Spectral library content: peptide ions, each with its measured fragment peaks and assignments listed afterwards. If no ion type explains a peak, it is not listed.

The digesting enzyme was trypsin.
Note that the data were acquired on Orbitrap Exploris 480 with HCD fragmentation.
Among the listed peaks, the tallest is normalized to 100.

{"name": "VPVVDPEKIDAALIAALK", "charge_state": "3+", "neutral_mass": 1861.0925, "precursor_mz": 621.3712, "x": [102.055, 129.102, 130.086, 147.112, 169.133, 197.128, 260.196, 296.196, 355.197, 402.269, 411.223, 510.291, 628.433, 676.909, 699.478, 734.426, 736.391, 770.509, 783.959, 833.492, 882.018, 885.539, 998.621], "height": [42.70, 64.17, 9.59, 40.22, 91.97, 100.00, 18.73, 30.52, 15.70, 16.81, 39.74, 19.34, 16.20, 59.53, 19.19, 20.39, 13.68, 20.57, 39.72, 35.66, 21.02, 58.86, 27.86], "annotation": ["E immonium", "y1-H2O+", "y1-NH3+", "y1+", "a2+", "b2+", "y2+", "b3+", "PEK internal", "y4+", "PVVD internal", "b5+", "y6+", "y13++", "y7+", "y14++", "b7+", "y8+", "y15++", "y16++", "y17++", "y9+", "y10+"]}
Probability: 99%

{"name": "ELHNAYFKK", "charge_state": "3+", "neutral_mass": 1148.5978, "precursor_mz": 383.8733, "x": [101.108, 102.055, 110.071, 120.081, 129.102, 130.086, 136.076, 147.113, 158.093, 186.088, 211.642, 215.139, 225.123, 238.617, 251.151, 252.109, 257.197, 275.207, 276.171, 283.143, 323.147, 362.183, 377.868, 380.194, 385.712, 404.267, 405.253, 422.276, 454.243, 476.225, 486.209, 494.236, 502.248, 547.262, 565.276, 585.339, 656.376, 770.421], "height": [2.48, 9.96, 29.32, 20.74, 79.83, 14.09, 100.00, 22.19, 2.86, 2.15, 3.41, 12.10, 3.08, 2.86, 3.45, 5.27, 3.74, 15.50, 18.41, 2.81, 2.63, 12.14, 4.61, 2.35, 2.23, 1.81, 2.35, 33.94, 10.19, 33.18, 2.53, 3.20, 4.55, 38.87, 3.75, 10.42, 3.85, 4.23], "annotation": ["K immonium", "a1+", "H immonium", "F immonium", "y1-H2O+", "y1-NH3+", "Y immonium", "y1+", "NA-CO internal", "NA internal", "y3++", "a2+", "b2-H2O+", "b4-H2O++", "LH internal", "HN internal", "y2-H2O+", "y2+", "FK internal", "b5++", "HNA internal", "b3-H2O+", "prec-H2O+++", "b3+", "y6++", "y3-H2O+", "y3-NH3+", "y3+", "y7++", "b4-H2O+", "HNAY internal", "b4+", "b8++", "b5-H2O+", "b5+", "y4+", "y5+", "y6+"]}
Probability: 99%